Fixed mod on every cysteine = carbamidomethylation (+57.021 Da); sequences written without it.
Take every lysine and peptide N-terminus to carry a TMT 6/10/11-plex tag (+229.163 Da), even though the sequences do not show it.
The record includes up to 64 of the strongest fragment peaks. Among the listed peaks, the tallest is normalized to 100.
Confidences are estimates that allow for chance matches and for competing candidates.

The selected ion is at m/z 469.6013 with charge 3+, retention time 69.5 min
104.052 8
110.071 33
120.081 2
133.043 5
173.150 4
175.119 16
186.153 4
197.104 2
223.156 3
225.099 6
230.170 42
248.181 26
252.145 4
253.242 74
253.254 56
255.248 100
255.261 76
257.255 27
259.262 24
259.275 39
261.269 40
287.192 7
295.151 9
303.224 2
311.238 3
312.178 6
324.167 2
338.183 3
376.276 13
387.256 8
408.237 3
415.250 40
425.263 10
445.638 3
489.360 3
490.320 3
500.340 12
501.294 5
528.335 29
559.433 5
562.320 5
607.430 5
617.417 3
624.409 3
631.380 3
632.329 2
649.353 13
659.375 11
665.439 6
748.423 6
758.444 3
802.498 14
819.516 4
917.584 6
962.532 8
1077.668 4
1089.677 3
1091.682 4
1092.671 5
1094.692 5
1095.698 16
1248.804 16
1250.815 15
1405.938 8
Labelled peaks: {"y1": 175.119, "y2": 312.178, "y3": 425.263, "y4": 562.320, "y5": 649.353, "y6": 748.423, "b1": 287.192, "b2": 415.250, "b3": 528.335, "b4": 659.375, "b5": 758.444, "y2-NH3": 295.151, "y3-NH3": 408.237, "y5-NH3": 632.329, "a2": 387.256, "a3": 500.340, "a4": 631.380, "int(VSH)": 324.167, "int(SHL)": 338.183, "immonium M": 104.052, "immonium H": 110.071, "intact tag": 230.170}
Sequences that fit: {"GQLMVSHLHR": 0.90}
Modifications: only the fixed ones
Molecular formula: C58[13C]4H104N19[15N]O15S
Mass error: +0.4 ppm
Explained intensity: 29%
Bonds covered: 9 of 9
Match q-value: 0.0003
Neutral mass: 1405.782 Da
Order not shown by the fragments: none

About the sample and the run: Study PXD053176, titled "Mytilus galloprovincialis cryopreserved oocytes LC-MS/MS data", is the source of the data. Sample from Mytilus galloprovincialis. The sample: material: oocytes; multiplexed conditions: seawater control, DMSO 1.5 M, ethylene glycol 1.5 M, each cryoprotectant with flash freezing or monitored slow freezing; fraction: 8. The proteins underwent trypsin digestion. Instrument | LTQ Orbitrap Elite.